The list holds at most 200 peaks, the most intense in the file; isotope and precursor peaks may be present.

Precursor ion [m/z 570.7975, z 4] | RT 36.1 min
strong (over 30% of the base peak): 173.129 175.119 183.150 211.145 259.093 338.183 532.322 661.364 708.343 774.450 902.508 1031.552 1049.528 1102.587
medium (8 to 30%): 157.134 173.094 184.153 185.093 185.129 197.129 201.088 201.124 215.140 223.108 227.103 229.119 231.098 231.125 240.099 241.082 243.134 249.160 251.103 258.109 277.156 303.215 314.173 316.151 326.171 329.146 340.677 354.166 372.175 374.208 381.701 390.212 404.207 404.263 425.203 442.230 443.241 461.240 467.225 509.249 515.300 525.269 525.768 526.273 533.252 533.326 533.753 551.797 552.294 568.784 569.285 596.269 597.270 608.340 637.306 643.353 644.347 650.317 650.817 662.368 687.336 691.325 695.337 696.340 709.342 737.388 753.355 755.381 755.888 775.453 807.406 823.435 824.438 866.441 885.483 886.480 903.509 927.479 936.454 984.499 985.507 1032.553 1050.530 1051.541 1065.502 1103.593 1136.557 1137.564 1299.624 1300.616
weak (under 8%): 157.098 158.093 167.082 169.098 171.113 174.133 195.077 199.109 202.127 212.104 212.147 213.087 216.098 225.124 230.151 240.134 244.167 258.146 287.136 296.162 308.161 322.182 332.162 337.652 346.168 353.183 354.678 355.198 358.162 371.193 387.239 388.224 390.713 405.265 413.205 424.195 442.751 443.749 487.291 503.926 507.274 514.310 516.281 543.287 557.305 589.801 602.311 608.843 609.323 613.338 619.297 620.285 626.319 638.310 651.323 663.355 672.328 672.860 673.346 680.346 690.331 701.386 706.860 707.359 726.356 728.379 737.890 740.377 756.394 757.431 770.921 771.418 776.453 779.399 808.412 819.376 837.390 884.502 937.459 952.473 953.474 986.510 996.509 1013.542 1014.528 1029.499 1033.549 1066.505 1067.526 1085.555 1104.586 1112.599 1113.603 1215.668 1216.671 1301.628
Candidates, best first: {"[Formyl]-QKHSQAVEELAEQLEQTKR": 0.55, "QK[Formyl]HSQAVEELAEQLEQTKR": 0.20, "QKHS[Formyl]QAVEELAEQLEQTKR": 0.15}
From protein: Myosin-9 (MYH9, P35579)
Position in protein: 1192-1210
Protein's organism: Homo sapiens
Neutral mass: 2279.161 Da
Assigned peaks, assuming the first: y1 +R = 175.119 | y2 +K = 303.215 | y3 +T = 404.263 | y4 +Q = 532.322 | y5 +E = 661.364 | y6 +L = 774.450 | y7 +Q = 902.508 | y8 +E = 1031.552 | y8^2+ = 516.281 | y9 +A = 1102.587 | y9^2+ = 551.797 | y10 +L = 1215.668 | y10^2+ = 608.340 | y11^2+ +E = 672.860 | y12^2+ +E = 737.388 | b4 = 509.249 | b5 +Q = 637.306 | b6 +A = 708.343 | b6^2+ = 354.678 | b7 +V = 807.406 | b7^2+ = 404.207 | b8 +E = 936.454 | b9 +E = 1065.502 | b9^2+ = 533.252 | b10^2+ +L = 589.801 | y1-17 = 158.093 | y3-17 = 387.239 | y4-18 = 514.310 | y4-17 = 515.300 | y5-18 = 643.353 | y5-18^2+ = 322.182 | y6-17 = 757.431 | y7-18 = 884.502 | y7-17 = 885.483 | y7-18^2+ = 442.751 | y7-17^2+ = 443.241 | y8-18 = 1013.542 | y8-17 = 1014.528 | y8-18^2+ = 507.274 | y9-17 = 1085.555 | y9-17^2+ = 543.287 | y12-18^2+ = 728.379 | b5-18 = 619.297 | b5-17 = 620.285 | b6-18 = 690.331 | b6-17 = 691.325 | a6 = 680.346 | internal SQA = 287.136 | internal ELA-18 = 296.162 | internal ELA = 314.173 | internal AEQ = 329.146 | internal EQL-18 = 353.183 | internal EEL-18 = 354.166 | internal VEE = 358.162 | internal EQL = 371.193 | internal EEL = 372.175 | internal HSQA = 424.195 | internal LAEQ = 442.230 | y3 iso1 = 405.265 | y4 iso1 = 533.326 | b9^2+ iso1 = 533.753 | y9^2+ iso1 = 552.294 | y10^2+ iso1 = 608.843 | b5 iso1 = 638.310 | y5 iso1 = 662.368 | b6 iso1 = 709.342 | y12^2+ iso1 = 737.890 | y6 iso1 = 775.453 | y6 iso2 = 776.453 | b7 iso1 = 808.412 | y7-17 iso1 = 886.480 | y7 iso1 = 903.509 | b8 iso1 = 937.459 | y8 iso1 = 1032.553 | y8 iso2 = 1033.549 | b9 iso1 = 1066.505 | y9 iso1 = 1103.593 | y10 iso1 = 1216.671

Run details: The sample is from Homo sapiens. Cleaved with trypsin. Setup: Orbitrap Fusion, HCD.